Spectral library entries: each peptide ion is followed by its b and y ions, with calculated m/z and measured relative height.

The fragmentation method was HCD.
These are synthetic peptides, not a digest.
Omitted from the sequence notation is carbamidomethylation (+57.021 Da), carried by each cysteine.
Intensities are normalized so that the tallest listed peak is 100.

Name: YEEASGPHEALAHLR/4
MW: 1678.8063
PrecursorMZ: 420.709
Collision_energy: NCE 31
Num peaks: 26
175.119 31 y1+
213.135 39 y3++
248.653 17 y4++
288.203 36 y2+
293.113 27 b2+
305.195 6 y5++
316.179 6 y8+++
340.714 4 y6++
348.530 21 y9+++
367.537 25 y10+++
396.548 40 y11+++
405.235 4 y7++
420.227 24 y12+++
422.156 2 b3+
425.262 64 y3+
473.764 53 y8++
496.299 73 y4+
522.291 39 y9++
550.802 44 y10++
594.318 100 y11++
609.383 28 y5+
629.836 67 y12++
680.420 49 y6+
694.357 7 y13++
809.463 50 y7+
946.522 19 y8+

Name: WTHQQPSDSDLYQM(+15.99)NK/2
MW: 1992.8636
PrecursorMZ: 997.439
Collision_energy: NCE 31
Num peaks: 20
261.156 25 y2+
408.191 28 y3+
425.193 47 b3+
536.250 27 y4+
553.252 56 b4+
591.744 4 b10++
681.310 79 b5+
699.313 21 y5+
812.397 16 y6+
853.876 51 y14++
904.399 10 y15++
927.424 4 y7+
980.422 16 b8+
1014.456 20 y8+
1129.483 4 y9+
1295.565 23 b11+
1313.568 100 y11+
1441.626 16 y12+
1458.628 6 b12+
1586.687 5 b13+

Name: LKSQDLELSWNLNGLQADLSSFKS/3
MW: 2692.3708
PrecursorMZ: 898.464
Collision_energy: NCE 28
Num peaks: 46
234.145 38 y2+
242.186 18 b2+
381.213 18 y3+
457.277 5 b4+
468.245 38 y4+
491.746 10 y9++
507.777 2 b9++
548.288 5 y10++
555.277 55 y5+
572.304 15 b5+
600.817 2 b10++
633.820 10 y12++
657.838 32 b11++
668.361 32 y6+
685.388 22 b6+
690.362 10 y13++
714.380 27 b12++
747.383 5 y14++
771.402 10 b13++
783.388 45 y7+
799.912 30 b14++
814.430 35 b7+
840.423 10 y15++
854.425 92 y8+
856.454 15 b15++
883.939 2 y16++
920.484 5 b16++
927.515 45 b8+
956.002 5 b17++
982.484 100 y9+
1005.002 8 y18++
1013.516 8 b18++
1014.547 38 b9+
1061.544 5 y19++
1095.568 22 y10+
1113.574 5 b20++
1152.589 70 y11+
1200.626 18 b10+
1266.632 77 y12+
1314.669 25 b11+
1379.717 22 y13+
1427.753 12 b12+
1493.759 10 y14+
1541.796 5 b13+
1598.817 2 b14+
1711.901 2 b15+

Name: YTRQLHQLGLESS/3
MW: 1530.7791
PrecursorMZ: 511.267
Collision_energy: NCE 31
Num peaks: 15
106.050 31 y1+
193.082 35 y2+
400.214 9 b6++
421.219 1 b3+
464.243 43 b7++
520.785 26 b8++
549.296 100 b9++
605.838 38 b10++
662.362 9 b5+
670.359 46 b11++
713.875 8 b12++
799.421 14 b6+
927.480 5 b7+
1040.564 1 b8+
1097.585 2 b9+

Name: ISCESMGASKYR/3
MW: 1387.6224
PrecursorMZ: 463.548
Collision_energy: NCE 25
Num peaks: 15
175.119 2 y1+
201.123 9 b2+
338.182 2 y2+
341.188 2 y6++
406.708 2 y7++
450.224 9 y8++
514.745 11 y9++
553.309 4 y4+
594.760 44 y10++
624.346 2 y5+
638.276 100 y11++
681.368 12 y6+
812.408 4 y7+
899.440 9 y8+
1028.483 4 y9+

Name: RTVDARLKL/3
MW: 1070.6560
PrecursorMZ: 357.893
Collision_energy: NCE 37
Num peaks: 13
132.102 31 y1+
258.156 27 b2+
260.197 8 y2+
300.713 5 y5++
350.198 46 b6++
357.224 21 b3+
406.741 8 b7++
470.788 7 b8++
472.251 100 b4+
529.382 2 y4+
543.289 21 b5+
600.419 6 y5+
715.446 5 y6+

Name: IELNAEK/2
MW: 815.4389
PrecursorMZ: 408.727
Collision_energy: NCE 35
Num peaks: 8
147.113 34 y1+
243.134 58 b2+
276.155 36 y2+
347.193 60 y3+
356.218 1 b3+
461.235 53 y4+
574.320 100 y5+
703.362 93 y6+

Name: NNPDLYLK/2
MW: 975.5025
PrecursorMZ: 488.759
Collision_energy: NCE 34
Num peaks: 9
147.113 43 y1+
229.093 31 b2+
260.197 31 y2+
374.716 48 y6++
423.260 35 y3+
536.344 38 y4+
651.371 36 y5+
748.424 100 y6+
862.467 2 y7+

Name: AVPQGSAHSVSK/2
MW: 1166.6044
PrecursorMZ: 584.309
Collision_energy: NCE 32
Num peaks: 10
171.113 3 b2+
234.145 3 y2+
420.245 2 y4+
450.730 2 y9++
499.257 100 y10++
557.304 1 y5+
715.373 1 y7+
772.395 14 y8+
900.453 3 y9+
997.506 11 y10+

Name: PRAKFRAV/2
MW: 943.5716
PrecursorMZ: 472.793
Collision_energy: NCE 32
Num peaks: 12
118.086 9 y1+
189.123 8 y2+
254.161 45 b2+
325.198 3 b3+
378.735 61 b6++
414.254 15 b7++
424.267 23 y7++
453.293 7 b4+
492.293 13 y4+
600.362 10 b5+
620.388 21 y5+
691.425 100 y6+

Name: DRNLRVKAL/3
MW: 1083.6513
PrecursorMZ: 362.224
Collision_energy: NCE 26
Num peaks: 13
132.102 39 y1+
203.139 10 y2+
272.135 2 b2+
328.185 15 b5++
331.234 1 y3+
350.247 2 y6++
377.720 6 b6++
386.178 7 b3+
407.269 4 y7++
430.302 3 y4+
441.767 100 b7++
477.286 81 b8++
499.262 3 b4+

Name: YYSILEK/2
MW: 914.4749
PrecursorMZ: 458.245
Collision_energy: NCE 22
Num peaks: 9
147.113 3 y1+
276.155 4 y2+
327.134 22 b2+
376.713 1 y6++
389.239 6 y3+
414.166 2 b3+
502.324 4 y4+
589.356 100 y5+
752.419 31 y6+

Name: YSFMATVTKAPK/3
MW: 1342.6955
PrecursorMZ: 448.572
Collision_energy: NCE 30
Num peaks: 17
147.113 39 y1+
244.166 51 y2+
251.103 14 b2+
315.203 33 y3+
322.211 4 y6++
372.734 12 y7++
398.171 4 b3+
408.253 29 y8++
443.298 13 y4+
473.773 29 y9++
544.345 49 y5+
547.307 23 y10++
590.823 26 y11++
643.414 38 y6+
744.461 67 y7+
815.499 100 y8+
946.539 37 y9+

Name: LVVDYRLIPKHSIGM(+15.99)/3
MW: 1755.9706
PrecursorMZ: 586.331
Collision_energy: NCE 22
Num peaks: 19
166.053 17 y1+
213.160 26 b2+
223.075 4 y2+
312.228 3 b3+
393.202 8 y7++
427.255 1 b4+
430.255 4 b7++
486.797 5 b8++
560.250 2 y5+
665.869 10 y11++
711.417 1 b12++
723.382 14 y12++
767.959 4 b13++
772.916 100 y13++
785.397 16 y7+
796.470 6 b14++
822.451 12 y14++
859.504 5 b7+
972.588 4 b8+